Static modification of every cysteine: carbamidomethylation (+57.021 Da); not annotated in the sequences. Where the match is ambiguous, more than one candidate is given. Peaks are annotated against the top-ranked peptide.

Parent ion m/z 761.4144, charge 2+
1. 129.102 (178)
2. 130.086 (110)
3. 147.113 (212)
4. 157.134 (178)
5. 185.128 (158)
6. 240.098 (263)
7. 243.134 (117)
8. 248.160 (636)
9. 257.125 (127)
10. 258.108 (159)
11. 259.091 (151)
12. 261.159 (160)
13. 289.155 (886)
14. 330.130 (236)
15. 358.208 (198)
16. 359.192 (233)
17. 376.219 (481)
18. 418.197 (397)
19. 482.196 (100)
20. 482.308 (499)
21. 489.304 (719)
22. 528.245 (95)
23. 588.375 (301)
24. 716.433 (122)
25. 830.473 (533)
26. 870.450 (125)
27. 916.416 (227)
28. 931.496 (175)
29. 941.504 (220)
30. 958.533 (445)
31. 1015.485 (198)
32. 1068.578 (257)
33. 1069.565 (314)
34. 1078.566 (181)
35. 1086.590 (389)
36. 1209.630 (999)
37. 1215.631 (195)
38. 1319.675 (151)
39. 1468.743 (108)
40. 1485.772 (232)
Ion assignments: 482.308 is y4+, 870.450 is y7+ +CLD, 1209.630 is y10+ +PEL, 185.128 is b2+ +AL, 1319.675 is y11-H2O+, 157.134 is a2+
Top hit: ALQPELCLDPLPR
Probability correct: 0.90
Modified residues: only the fixed ones
Precursor neutral mass: 1520.814 Da

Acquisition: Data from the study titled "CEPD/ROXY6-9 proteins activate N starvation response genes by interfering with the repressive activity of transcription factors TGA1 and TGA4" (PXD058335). The biological source of the sample is Arabidopsis thaliana. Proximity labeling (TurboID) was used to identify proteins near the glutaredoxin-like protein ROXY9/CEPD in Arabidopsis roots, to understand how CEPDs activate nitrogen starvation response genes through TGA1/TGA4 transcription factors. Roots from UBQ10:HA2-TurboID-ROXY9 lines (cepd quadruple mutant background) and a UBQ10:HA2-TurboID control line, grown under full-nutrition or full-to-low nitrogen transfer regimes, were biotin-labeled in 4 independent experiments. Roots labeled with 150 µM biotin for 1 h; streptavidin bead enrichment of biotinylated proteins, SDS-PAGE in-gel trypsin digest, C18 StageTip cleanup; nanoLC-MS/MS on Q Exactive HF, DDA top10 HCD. Sample details: strain: Col-0; material: root; treatment: biotin 150 µM, 1 h; extract: streptavidin pull-down of biotinylated proteins. Proteins were digested with trypsin. Instrument | Q Exactive HF. These are deconvoluted peaks, so an ion of higher charge, the precursor included, can appear at its 1+ m/z.